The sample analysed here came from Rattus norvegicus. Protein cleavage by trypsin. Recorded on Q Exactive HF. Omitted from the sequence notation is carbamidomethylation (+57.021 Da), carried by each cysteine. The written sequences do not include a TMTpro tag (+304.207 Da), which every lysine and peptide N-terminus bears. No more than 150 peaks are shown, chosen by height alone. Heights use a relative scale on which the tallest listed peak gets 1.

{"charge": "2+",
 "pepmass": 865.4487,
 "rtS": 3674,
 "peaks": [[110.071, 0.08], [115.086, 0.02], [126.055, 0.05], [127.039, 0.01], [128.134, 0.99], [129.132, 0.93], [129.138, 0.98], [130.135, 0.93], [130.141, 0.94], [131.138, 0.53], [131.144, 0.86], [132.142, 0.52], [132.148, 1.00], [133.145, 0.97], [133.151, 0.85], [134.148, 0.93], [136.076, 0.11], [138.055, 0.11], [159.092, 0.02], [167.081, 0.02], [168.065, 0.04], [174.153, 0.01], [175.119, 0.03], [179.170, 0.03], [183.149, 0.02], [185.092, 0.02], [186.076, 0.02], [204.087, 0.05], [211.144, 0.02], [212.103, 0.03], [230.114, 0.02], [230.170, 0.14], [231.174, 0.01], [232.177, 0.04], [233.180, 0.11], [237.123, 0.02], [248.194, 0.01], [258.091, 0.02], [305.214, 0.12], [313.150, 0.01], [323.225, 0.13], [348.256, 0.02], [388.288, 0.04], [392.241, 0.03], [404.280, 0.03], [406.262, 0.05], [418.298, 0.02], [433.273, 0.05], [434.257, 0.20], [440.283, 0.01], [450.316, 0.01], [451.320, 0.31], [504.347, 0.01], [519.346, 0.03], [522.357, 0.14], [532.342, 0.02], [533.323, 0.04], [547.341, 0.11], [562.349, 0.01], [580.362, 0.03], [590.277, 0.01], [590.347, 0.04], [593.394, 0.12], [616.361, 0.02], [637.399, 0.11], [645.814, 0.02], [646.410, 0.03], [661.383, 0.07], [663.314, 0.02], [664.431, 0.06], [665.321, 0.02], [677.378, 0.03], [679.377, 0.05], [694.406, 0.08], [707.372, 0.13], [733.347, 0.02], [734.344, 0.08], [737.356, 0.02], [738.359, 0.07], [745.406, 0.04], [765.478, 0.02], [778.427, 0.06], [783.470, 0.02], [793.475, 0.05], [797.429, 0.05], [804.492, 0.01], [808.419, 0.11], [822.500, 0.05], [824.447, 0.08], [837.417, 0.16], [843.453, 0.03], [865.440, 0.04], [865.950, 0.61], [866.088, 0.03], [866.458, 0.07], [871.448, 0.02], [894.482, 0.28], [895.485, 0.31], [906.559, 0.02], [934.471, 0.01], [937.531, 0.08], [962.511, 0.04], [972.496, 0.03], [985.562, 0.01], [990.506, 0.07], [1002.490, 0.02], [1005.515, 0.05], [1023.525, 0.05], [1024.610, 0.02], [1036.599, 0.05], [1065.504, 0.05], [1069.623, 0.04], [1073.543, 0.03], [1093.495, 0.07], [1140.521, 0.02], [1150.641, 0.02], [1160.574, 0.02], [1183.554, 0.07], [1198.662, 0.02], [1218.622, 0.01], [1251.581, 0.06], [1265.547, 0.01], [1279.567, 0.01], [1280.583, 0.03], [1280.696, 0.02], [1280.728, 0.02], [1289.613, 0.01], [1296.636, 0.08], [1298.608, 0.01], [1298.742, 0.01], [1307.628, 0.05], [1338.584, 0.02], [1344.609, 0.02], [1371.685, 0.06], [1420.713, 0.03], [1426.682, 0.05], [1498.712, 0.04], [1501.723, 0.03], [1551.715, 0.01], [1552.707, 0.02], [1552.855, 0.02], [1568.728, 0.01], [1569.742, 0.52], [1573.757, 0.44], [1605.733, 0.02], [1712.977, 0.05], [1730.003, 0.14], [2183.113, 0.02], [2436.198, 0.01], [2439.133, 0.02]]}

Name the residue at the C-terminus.
The residue is lysine (K).

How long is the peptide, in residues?
It contains 8 residues.

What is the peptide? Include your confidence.
* ELCEPCWK	99%

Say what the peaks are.
tag reporter = 128.134 | tag reporter = 129.132 | tag reporter = 129.138 | tag reporter = 130.135 | tag reporter = 130.141 | tag reporter = 131.138 | tag reporter = 131.144 | tag reporter = 132.142 | tag reporter = 132.148 | tag reporter = 133.145 | tag reporter = 133.151 | tag reporter = 134.148 | Imm-W = 159.092 | whole tag = 305.214 | a1 = 406.262 | b1 = 434.257 | y1 = 451.320 | a2 = 519.346 | b2 = 547.341 | y2 = 637.399 | a3 = 679.377 | b3 = 707.372 | y3 = 797.429 | y4 = 894.482 | y4 iso1 = 895.485 | y5-18 = 1005.515 | y5 = 1023.525 | a6 = 1065.504 | b6 = 1093.495 | y6 = 1183.554 | a7 = 1251.581 | b7 = 1279.567 | y7 = 1296.636
Apparently also in the isolation window: QVEYLVNEK (2+, m/z 865.50): b2 = 532.342 | y2 = 580.362 | b3 = 661.383 | y3 = 694.406 | y4 = 793.475 | b4 = 824.447 | y5 = 906.559 | b5 = 937.531 | b6 = 1036.599 | y6 = 1069.623 | b7 = 1150.641 | y7 = 1198.662